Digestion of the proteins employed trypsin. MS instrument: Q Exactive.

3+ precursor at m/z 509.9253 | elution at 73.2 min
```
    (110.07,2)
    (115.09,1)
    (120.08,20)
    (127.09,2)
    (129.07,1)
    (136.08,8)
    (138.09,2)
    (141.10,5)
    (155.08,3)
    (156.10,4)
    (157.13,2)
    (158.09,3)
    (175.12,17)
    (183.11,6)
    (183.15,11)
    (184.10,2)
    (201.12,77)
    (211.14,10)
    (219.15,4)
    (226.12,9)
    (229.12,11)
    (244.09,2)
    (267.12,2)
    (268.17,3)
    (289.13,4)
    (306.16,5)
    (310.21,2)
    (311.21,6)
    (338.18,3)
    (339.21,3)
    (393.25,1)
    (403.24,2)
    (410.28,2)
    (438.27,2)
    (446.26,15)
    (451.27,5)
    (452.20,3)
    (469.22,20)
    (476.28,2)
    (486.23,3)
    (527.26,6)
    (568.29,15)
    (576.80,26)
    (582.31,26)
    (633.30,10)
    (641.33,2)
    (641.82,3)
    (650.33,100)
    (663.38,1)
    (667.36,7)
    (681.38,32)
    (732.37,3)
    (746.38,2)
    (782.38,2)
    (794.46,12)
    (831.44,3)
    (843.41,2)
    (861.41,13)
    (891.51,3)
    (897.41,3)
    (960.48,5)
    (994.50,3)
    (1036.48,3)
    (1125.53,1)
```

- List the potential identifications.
  1) DLFVRDDVVYMR (very strong, 99%)

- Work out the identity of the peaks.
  [(120.08, "F immonium"), (136.08, "Y immonium"), (158.09, "y(1)-NH3"), (175.12, "y(1)"), (201.12, "a(2)"), (229.12, "b(2)"), (289.13, "y(2)-NH3"), (306.16, "y(2)"), (403.24, "internal-FVR"), (452.20, "y(3)-NH3"), (469.22, "y(3)"), (486.23, "internal-VRDD"), (527.26, "y(8)^2"), (568.29, "y(4)"), (576.80, "y(9)^2"), (641.33, "y(10)-H2O^2"), (641.82, "y(10)-NH3^2"), (650.33, "y(10)^2"), (667.36, "y(5)"), (746.38, "b(6)"), (782.38, "y(6)"), (843.41, "b(7)-H2O"), (861.41, "b(7)"), (897.41, "y(7)"), (960.48, "b(8)"), (1036.48, "y(8)-NH3")]